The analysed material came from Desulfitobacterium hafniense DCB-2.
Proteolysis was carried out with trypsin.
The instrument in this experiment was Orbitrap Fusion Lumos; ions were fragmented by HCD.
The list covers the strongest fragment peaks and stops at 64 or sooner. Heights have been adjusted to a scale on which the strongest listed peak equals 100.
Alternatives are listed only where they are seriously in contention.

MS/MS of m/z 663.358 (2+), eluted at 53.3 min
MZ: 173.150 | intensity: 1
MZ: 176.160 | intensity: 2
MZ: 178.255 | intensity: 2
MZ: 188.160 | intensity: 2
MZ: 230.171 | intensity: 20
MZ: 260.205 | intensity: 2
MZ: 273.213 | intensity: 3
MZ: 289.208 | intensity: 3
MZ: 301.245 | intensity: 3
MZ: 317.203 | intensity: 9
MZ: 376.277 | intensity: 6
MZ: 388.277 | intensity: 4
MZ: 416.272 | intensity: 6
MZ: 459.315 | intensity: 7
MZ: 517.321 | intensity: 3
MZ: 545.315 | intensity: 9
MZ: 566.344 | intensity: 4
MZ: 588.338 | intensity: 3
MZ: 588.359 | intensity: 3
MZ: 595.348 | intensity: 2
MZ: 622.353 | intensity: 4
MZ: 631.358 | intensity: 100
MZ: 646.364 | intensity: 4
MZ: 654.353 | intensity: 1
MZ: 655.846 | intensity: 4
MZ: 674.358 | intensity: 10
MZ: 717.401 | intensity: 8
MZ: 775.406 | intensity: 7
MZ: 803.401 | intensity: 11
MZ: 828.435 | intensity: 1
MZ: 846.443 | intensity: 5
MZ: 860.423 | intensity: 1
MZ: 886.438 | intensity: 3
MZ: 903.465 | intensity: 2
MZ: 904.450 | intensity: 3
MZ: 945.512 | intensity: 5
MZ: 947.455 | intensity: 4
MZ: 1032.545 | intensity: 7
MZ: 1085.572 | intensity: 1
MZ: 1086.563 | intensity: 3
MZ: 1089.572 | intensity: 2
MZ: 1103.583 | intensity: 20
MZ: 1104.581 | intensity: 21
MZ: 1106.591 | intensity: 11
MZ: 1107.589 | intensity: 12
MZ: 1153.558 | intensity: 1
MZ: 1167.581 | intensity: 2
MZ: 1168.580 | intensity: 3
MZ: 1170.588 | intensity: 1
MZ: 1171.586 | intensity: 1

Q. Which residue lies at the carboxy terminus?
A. It is lysine (K).

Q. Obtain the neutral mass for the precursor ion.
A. (m/z − 1.00728) × 2 = 1324.701 Da.

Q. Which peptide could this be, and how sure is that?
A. (tmt)-SVEEEM(ox)K(tmt) (confidence 99%)

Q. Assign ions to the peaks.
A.
intact tag	230.171
a1	289.208
b1	317.203
y1	376.277
a2	388.277
b2	416.272
y2-CH4SO	459.315
a3	517.321
b3	545.315
y3-CH4SO	588.359
parent-CH4SO++	631.358
a4	646.364
parent-H2O++	654.353
b4	674.358
y4-CH4SO	717.401
a5	775.406
b5	803.401
y5-CH4SO	846.443
b6-CH4SO	886.438
y6-CH4SO	945.512

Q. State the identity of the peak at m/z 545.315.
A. Peak at m/z 545.315, assigned b3: the first 3 residues (SVE), charge 1+.

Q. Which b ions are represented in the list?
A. b1, b2, b3, b4 and b5.

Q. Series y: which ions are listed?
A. y1.